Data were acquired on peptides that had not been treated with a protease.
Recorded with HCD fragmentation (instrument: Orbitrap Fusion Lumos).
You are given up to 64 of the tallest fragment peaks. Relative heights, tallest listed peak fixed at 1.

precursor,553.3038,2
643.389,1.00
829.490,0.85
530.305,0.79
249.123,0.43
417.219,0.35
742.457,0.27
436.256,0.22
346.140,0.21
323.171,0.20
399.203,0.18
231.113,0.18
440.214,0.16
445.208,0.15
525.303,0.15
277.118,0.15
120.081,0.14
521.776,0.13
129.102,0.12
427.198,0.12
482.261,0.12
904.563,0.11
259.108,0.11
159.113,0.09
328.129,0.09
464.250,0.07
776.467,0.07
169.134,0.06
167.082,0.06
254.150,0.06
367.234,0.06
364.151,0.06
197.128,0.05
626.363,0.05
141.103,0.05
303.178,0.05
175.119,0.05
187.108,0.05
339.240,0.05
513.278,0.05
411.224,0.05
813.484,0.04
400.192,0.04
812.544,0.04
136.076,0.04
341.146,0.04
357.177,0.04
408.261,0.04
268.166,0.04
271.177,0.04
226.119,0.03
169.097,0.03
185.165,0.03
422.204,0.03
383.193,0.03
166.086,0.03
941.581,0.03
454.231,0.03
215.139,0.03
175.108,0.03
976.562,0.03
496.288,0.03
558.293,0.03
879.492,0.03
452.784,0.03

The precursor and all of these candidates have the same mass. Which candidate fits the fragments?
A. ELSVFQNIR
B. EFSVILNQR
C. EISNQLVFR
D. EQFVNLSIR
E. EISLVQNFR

Choice B (EFSVILNQR).

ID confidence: high
Fragment ions: 175.119: y1, 303.178: y2, 417.219: y3, 530.305: y4, 643.389: y5, 742.457: y6, 829.490: y7, 976.562: y8, 277.118: b2, 364.151: b3, 400.192: y3-NH3, 513.278: y4-NH3, 626.363: y5-NH3, 259.108: b2-H2O, 346.140: b3-H2O, 445.208: b4-H2O, 558.293: b5-H2O, 249.123: a2, 159.113: SV-CO internal, 169.097: SV-H2O internal, 187.108: SV internal, 120.081: immonium F